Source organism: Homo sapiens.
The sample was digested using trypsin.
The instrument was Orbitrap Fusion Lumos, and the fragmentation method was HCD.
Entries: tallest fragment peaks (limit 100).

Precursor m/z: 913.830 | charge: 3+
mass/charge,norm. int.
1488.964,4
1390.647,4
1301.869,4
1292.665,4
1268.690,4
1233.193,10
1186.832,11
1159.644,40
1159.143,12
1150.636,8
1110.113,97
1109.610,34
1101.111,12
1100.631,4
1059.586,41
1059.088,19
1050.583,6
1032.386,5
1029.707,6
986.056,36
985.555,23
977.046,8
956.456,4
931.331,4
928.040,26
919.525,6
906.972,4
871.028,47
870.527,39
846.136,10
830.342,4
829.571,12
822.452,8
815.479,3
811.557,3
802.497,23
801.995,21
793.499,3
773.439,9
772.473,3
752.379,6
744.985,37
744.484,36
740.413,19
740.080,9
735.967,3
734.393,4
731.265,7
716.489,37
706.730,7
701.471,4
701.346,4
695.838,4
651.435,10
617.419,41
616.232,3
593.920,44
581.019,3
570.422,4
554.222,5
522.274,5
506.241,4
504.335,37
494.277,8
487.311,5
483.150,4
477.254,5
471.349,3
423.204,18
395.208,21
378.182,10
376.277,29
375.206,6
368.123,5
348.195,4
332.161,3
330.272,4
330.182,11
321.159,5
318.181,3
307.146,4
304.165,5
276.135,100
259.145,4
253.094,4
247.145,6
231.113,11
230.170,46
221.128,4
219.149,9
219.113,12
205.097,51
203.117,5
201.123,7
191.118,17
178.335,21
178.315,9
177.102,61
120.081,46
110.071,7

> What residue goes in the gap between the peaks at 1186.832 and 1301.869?
The spacing of 115.037 matches aspartate (D), whose residue mass is 115.027.

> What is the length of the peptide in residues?
20 residues in total.

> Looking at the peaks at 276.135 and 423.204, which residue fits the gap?
For a gap of 147.069, the match is phenylalanine (F), with residue mass 147.068.

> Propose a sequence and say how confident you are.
{"GFAFVTFDDHDSVDK(tmt)IVIQK(tmt)": "99%"}

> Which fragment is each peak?
imm H: 110.071
imm F: 120.081
a2: 177.102
int. FA-CO: 191.118
int. VT: 201.123
b2: 205.097
int. FA: 219.113
int. FV-CO: 219.149
cleaved tag: 230.170
int. FV: 247.145
int. DH: 253.094
b3: 276.135
int. AFV: 318.181
int. FVT-H2O: 330.182
int. FVT: 348.195
int. DDH: 368.123
y1: 376.277
a4: 395.208
b4: 423.204
int. K(tmt)I: 471.349
int. DDHD: 483.150
y2-NH3: 487.311
a5: 494.277
y2: 504.335
b5: 522.274
int. K(tmt)IV: 570.422
y6++: 593.920
y3: 617.419
y7++: 651.435
y4: 716.489
y9-NH3++: 735.967
y9++: 744.484
y9++ iso1: 744.985
b7-H2O: 752.379
y10++: 801.995
y10++ iso1: 802.497
y5: 829.571
y11++: 870.527
y11++ iso1: 871.028
y12-NH3++: 919.525
y12++: 928.040
y13-NH3++: 977.046
y13++: 985.555
y13++ iso1: 986.056
y14-NH3++: 1050.583
y14++: 1059.088
y14++ iso1: 1059.586
y15++: 1109.610
y16-NH3++: 1150.636
y16++: 1159.143
y6: 1186.832
y7: 1301.869

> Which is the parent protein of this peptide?
Heterogeneous nuclear ribonucleoprotein A1 (HNRNPA1, P09651), residues 147 to 166 (not unique: other genes encoding it, 2).

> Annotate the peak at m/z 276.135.
You are looking at b3 at m/z 276.135, which corresponds to the first 3 residues (GFA), charge 1+.

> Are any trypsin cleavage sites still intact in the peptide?
Missed cleavage count: 1; located after K15.

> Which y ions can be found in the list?
y1, y2, y3, y4, y5, y6, y7, y9, y10, y11, y12, y13, y14, y15 and y16.